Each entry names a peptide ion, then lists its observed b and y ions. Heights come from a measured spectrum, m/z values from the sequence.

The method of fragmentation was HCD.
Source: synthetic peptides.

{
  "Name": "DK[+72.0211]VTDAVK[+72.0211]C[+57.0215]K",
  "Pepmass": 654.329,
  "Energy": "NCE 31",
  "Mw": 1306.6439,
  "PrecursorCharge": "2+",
  "peaks": [[147.113, 72, "y1"], [316.150, 100, "b2"], [351.669, 8, "b6++"], [396.700, 2, "y6++"], [415.219, 19, "b3"], [581.276, 4, "b9++"], [631.293, 5, "b5"], [801.399, 9, "b7"], [893.440, 5, "y7"], [992.508, 3, "y8"]]
}

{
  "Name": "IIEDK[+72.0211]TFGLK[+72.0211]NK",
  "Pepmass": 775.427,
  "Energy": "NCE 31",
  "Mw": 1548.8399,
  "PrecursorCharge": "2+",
  "peaks": [[147.113, 41, "y1"], [227.175, 100, "b2"], [261.156, 42, "y2"], [356.218, 15, "b3"], [389.727, 1, "y6++"], [461.272, 45, "y3"], [471.245, 24, "b4"], [545.295, 4, "b9++"], [574.356, 21, "y4"], [597.822, 2, "y9++"], [631.377, 80, "y5"], [671.361, 7, "b5"], [718.885, 1, "y11++"], [772.409, 6, "b6"], [778.446, 56, "y6"], [879.493, 77, "y7"], [919.477, 7, "b7"], [976.499, 2, "b8"], [1079.609, 23, "y8"], [1089.583, 7, "b9"], [1194.636, 40, "y9"], [1323.679, 80, "y10"], [1403.742, 1, "b11"], [1436.763, 11, "y11"]]
}

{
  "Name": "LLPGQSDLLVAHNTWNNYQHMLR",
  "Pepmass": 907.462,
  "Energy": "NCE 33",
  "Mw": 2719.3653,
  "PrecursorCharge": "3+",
  "peaks": [[175.119, 100, "y1"], [227.175, 22, "b2"], [288.203, 22, "y2"], [556.302, 24, "y4"], [711.367, 15, "b7"], [892.426, 22, "y14++"], [1075.510, 38, "y8"], [1106.539, 23, "y18++"], [1199.079, 29, "y20++"], [1247.606, 43, "y21++"], [1261.589, 27, "y9"], [1362.637, 20, "y10"], [1476.680, 48, "y11"], [1684.776, 28, "y13"]]
}

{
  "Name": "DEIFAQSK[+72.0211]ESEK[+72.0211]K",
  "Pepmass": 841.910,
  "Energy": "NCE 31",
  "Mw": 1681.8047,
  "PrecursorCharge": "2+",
  "peaks": [[147.113, 15, "y1"], [245.077, 100, "b2"], [347.229, 20, "y2"], [358.161, 52, "b3"], [476.271, 6, "y3"], [490.251, 1, "y7++"], [496.240, 1, "b8++"], [505.229, 12, "b4"], [554.280, 4, "y8++"], [563.304, 21, "y4"], [576.266, 5, "b5"], [589.799, 2, "y9++"], [663.333, 5, "y10++"], [692.346, 16, "y5"], [704.325, 3, "b6"], [791.357, 3, "b7"], [892.462, 11, "y6"], [979.494, 39, "y7"], [991.473, 1, "b8"], [1107.553, 24, "y8"], [1120.516, 1, "b9"], [1178.590, 33, "y9"], [1207.548, 1, "b10"], [1325.658, 21, "y10"]]
}

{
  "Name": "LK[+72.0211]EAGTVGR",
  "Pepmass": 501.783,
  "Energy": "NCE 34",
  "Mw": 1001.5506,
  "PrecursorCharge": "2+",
  "peaks": [[175.119, 15, "y1"], [232.140, 3, "y2"], [314.207, 20, "b2"], [331.209, 2, "y3"], [432.257, 3, "y4"], [443.250, 6, "b3"], [445.241, 9, "y8++"], [489.278, 17, "y5"], [560.315, 44, "y6"], [689.358, 100, "y7"], [889.474, 18, "y8"]]
}

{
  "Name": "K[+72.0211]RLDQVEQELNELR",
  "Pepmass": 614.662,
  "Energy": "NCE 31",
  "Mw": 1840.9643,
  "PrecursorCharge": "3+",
  "peaks": [[175.119, 37, "y1"], [209.126, 1, "y3++"], [266.148, 1, "y4++"], [288.203, 28, "y2"], [293.171, 2, "b4++"], [322.690, 2, "y5++"], [357.201, 44, "b5++"], [387.211, 9, "y6++"], [406.735, 10, "b6++"], [417.246, 12, "y3"], [470.309, 10, "b3"], [471.256, 16, "b7++"], [531.289, 43, "y4"], [535.285, 4, "b8++"], [565.296, 1, "y9++"], [585.336, 41, "b4"], [599.807, 6, "b9++"], [629.325, 1, "y10++"], [644.373, 47, "y5"], [713.394, 100, "b5"], [743.381, 1, "y12++"], [773.415, 43, "y6"], [777.892, 1, "b12++"], [812.462, 53, "b6"], [901.474, 49, "y7"], [941.505, 33, "b7"], [1030.516, 26, "y8"], [1069.564, 6, "b8"], [1129.585, 3, "y9"], [1198.606, 6, "b9"], [1554.776, 1, "b12"]]
}

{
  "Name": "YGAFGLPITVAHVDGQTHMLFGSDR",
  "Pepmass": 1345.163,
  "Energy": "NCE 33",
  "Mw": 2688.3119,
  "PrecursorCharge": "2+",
  "peaks": [[175.119, 61, "y1"], [221.092, 26, "b2"], [292.129, 43, "b3"], [434.199, 38, "y4"], [496.219, 13, "b5"], [581.268, 36, "y5"], [609.303, 21, "b6"], [694.352, 37, "y6"], [825.392, 26, "y7"], [962.451, 33, "y8"], [1041.015, 16, "y19++"], [1063.499, 15, "y9"], [1248.579, 100, "y11"], [1363.606, 61, "y12"], [1441.747, 11, "b14"], [1462.674, 22, "y13"], [1599.733, 38, "y14"], [1670.770, 35, "y15"], [1870.886, 13, "y17"]]
}

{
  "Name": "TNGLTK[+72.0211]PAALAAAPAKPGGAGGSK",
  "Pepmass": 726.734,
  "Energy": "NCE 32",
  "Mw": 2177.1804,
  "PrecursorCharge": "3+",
  "peaks": [[147.113, 100, "y1"], [216.098, 14, "b2"], [234.145, 1, "y2"], [273.119, 20, "b3"], [386.203, 3, "b4"], [463.751, 5, "b9++"], [463.756, 5, "y11++"], [476.246, 1, "y6"], [533.268, 3, "y7"], [555.811, 3, "b11++"], [570.312, 2, "y14++"], [630.321, 11, "y8"], [746.418, 30, "y18++"], [758.416, 6, "y9"], [846.476, 3, "y19++"], [855.457, 4, "b8"], [896.999, 8, "y20++"], [926.494, 23, "b9"], [926.505, 23, "y11"], [944.518, 1, "b21++"], [982.052, 1, "y22++"], [997.543, 3, "y12"], [1068.580, 4, "y13"], [1139.617, 2, "y14"], [1491.828, 4, "y18"]]
}

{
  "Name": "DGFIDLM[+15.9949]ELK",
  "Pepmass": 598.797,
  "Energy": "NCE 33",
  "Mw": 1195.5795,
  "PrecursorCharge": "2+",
  "peaks": [[147.113, 21, "y1"], [173.056, 14, "b2"], [260.197, 17, "y2"], [320.124, 50, "b3"], [389.239, 9, "y3"], [433.208, 3, "b4"], [536.275, 16, "y4"], [649.359, 31, "y5"], [764.386, 100, "y6"], [877.470, 62, "y7"], [937.397, 6, "b8"], [1024.538, 3, "y8"]]
}

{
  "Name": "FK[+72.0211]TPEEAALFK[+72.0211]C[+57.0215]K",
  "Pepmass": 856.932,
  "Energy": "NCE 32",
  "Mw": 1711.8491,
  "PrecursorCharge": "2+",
  "peaks": [[147.113, 16, "y1"], [307.143, 1, "y2"], [348.192, 100, "b2"], [438.211, 5, "b7++"], [449.239, 76, "b3"], [473.729, 1, "b8++"], [507.260, 15, "y3"], [530.271, 3, "b9++"], [546.292, 1, "b4"], [654.328, 5, "y4"], [675.335, 4, "b5"], [767.412, 4, "y5"], [783.879, 6, "b12++"], [804.377, 7, "b6"], [1059.536, 2, "b9"], [1264.624, 1, "y10"]]
}